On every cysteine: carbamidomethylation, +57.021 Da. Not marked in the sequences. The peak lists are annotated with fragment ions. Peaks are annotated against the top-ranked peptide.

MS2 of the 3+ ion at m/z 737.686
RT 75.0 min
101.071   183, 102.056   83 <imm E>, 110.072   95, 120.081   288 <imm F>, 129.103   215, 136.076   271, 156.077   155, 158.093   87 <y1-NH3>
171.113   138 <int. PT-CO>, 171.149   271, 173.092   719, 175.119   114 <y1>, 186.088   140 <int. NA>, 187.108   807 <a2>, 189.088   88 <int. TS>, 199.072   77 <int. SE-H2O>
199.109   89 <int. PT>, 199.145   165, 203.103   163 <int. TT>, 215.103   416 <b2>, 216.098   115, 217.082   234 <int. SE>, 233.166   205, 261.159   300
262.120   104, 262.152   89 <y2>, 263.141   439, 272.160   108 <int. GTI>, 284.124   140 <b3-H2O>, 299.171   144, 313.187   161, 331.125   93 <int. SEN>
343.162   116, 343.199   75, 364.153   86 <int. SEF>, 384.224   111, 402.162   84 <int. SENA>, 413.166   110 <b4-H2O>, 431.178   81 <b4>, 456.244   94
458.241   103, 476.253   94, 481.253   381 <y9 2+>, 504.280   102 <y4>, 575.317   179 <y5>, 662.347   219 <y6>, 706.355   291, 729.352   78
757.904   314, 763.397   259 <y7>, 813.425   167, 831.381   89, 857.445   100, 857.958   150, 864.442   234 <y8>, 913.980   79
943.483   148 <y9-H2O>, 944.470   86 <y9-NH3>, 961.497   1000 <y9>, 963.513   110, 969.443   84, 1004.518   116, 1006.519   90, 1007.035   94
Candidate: DVSEFGTISENAPTTSAELSR
Confidence: secure, 99%
Formula: C92H147N25O38
Calculated monoisotopic mass: 2210.0339 Da
Backbone bonds with an ion: 10 of 20
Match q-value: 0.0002
Source protein: Uncharacterized protein (Mp_4g05140, A0AAF6B6J3)
Stretches of unproven order: D1-V2, S3-E4, F5-A12, E18-L19

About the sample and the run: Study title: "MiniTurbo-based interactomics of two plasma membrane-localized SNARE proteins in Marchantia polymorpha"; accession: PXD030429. Sample organism: Marchantia polymorpha. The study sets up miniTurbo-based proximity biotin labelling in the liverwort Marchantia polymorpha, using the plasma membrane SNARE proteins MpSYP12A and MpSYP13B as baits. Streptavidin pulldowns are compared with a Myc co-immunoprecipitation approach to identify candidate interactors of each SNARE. Digestion enzyme: trypsin. The measurements used Q Exactive as the mass spectrometer and HCD for fragmentation.